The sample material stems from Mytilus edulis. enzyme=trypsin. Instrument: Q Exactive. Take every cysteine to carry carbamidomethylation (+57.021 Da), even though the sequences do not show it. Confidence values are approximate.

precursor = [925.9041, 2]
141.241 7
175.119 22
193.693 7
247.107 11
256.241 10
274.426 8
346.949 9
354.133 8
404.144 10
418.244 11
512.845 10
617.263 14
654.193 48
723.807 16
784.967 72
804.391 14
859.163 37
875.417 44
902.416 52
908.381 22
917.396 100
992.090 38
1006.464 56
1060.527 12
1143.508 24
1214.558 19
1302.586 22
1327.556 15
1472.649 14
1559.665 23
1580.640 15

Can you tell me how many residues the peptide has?
The peptide is 15 residues long.

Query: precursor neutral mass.
1849.794 Da, the result of (m/z minus 1.00728) times 2.

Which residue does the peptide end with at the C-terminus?
Arginine, i.e. R.

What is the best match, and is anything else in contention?
QYEESAHMAQEEKDR
Confidence in the match: 0.99
Other contenders: nothing close

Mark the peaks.
175.12 = y1, 418.24 = y3, 804.39 = y6, 875.42 = y7, 1006.46 = y8, 1143.51 = y9, 1214.56 = y10, 1559.67 = y13, 404.14 = b3-NH3, 917.40 = p-NH3²⁺

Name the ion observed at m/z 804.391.
The peak at m/z 804.391 is y6: the last 6 residues (QEEKDR), charge 1+.

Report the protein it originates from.
RDX (MEDL_36806, A0A8S3T3C9), residues 395 to 409.